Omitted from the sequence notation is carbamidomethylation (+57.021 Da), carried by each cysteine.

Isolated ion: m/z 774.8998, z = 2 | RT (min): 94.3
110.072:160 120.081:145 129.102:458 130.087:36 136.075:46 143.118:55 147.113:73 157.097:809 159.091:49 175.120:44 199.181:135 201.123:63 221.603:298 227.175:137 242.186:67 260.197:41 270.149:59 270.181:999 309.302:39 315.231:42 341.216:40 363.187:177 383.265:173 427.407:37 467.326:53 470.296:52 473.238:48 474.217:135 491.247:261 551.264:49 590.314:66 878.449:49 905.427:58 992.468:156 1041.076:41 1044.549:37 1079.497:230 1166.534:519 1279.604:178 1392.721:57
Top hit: (carb)-LLLSSSEWVQSEK 99%
From protein: Malonyl-CoA decarboxylase, mitochondrial (MLYCD, O95822) | Location: 377-389 | Protein's organism: Homo sapiens | Stretches of unproven order: S6-W8, S11-E12
Identified fragments: a1 (129.10) | y1-NH3 (130.09) | y1 (147.11) | b1 (157.10) | W immonium (159.09) | internal LL-CO (199.18) | internal LS (201.12) | internal LL (227.18) | a2 (242.19) | b2 (270.18) | y3 (363.19) | b3 (383.27) | b4 (470.30) | y4-H2O (473.24) | y4-NH3 (474.22) | y4 (491.25) | y5 (590.31) | y8 (992.47) | y9 (1079.50) | y10 (1166.53)

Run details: The sample was obtained from Homo sapiens. Conditions of this sample: material: liver tissue; method: LC-MS/MS, Q Exactive HF. The sample was digested using trypsin. Which fragmentation method? HCD.